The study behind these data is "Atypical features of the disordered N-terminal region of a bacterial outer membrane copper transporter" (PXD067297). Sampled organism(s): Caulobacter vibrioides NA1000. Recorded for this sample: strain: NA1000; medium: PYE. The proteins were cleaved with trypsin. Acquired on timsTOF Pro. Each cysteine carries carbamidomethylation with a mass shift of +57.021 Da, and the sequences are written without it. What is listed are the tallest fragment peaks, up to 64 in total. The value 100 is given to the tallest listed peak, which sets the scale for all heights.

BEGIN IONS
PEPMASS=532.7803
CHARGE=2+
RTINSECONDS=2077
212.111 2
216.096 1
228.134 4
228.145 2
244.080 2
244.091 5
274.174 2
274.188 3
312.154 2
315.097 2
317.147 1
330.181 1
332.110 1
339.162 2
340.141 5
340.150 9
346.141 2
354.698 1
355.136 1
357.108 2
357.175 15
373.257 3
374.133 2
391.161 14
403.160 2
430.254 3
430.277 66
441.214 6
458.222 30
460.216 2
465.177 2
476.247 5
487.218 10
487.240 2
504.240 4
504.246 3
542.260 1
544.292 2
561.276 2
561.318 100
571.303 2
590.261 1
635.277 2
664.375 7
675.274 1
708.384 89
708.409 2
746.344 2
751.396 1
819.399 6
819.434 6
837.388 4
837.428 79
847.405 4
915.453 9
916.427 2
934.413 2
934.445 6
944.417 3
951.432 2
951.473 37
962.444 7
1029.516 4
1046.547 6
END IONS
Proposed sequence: LNEFMGVVR
Est. probability: 99%
Modified residues: none | Calculated monoisotopic mass: 1063.5485 Da | Error: -2.3 ppm | Share of listed intensity explained: 74% | Cleavages seen: 7 of 8 | Protein match: Probable flagellum biosynthesis repressor protein FlbT (flbT, B8H5S2) | Residues: 81-89 | Precursor neutral mass: 1063.546 Da | Order taken from the database: V8-R9
Fragment matches:
216.096 NE-CO internal
228.134 b2
244.091 NE internal
274.188 y2
339.162 b3-H2O
340.150 b3-NH3
354.698 y6++
357.175 b3
373.257 y3
391.161 NEF internal
430.277 y4
487.218 b4-NH3
504.246 b4
544.292 y5-NH3
561.318 y5
675.274 b6-NH3
708.384 y6
837.428 y7
934.445 y8-NH3
951.473 y8